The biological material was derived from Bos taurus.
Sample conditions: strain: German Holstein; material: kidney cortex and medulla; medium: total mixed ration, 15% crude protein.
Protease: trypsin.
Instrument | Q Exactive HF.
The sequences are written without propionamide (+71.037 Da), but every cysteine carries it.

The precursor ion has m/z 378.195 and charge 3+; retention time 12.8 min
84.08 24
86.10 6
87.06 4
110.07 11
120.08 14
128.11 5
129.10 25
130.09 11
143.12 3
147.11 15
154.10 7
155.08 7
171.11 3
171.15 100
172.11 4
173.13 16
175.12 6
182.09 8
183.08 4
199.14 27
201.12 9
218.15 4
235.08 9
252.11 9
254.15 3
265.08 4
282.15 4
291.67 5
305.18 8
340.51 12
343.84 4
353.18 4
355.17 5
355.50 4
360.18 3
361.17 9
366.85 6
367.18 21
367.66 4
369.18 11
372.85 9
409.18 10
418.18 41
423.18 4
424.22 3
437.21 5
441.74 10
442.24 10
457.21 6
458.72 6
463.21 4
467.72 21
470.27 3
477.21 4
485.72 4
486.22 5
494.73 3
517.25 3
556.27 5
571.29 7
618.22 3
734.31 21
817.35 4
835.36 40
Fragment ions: y1 +K at 147.11, y2 +A at 218.15, y3 +S at 305.18, y4 +H at 442.24, y5 +E at 571.29, y6 +M[Dioxidation] at 734.31, y6++ at 367.66, y7 +T at 835.36, y7++ at 418.18, y8++ +V at 467.72, y9++ +V at 517.25, b2 +VV at 199.14, y1-H2O at 129.10, y1-NH3 at 130.09, y2-NH3 at 201.12, y7-H2O at 817.35, y7-H2O++ at 409.18, y8-H2O++ at 458.72, a2 at 171.15, int. TM[Dioxidation] at 265.08, immonium K-NH3 at 84.08, immonium H at 110.07
Possible peptides:
#1 VVVTM[Dioxidation]EHSAK (probable, 90%)
Formula: C47H81N13O17S
Calculated mass: 1131.5594 Da
Intensity explained: 61%
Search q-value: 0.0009
Protein's organism: Bos taurus
Residues the ladder does not order: none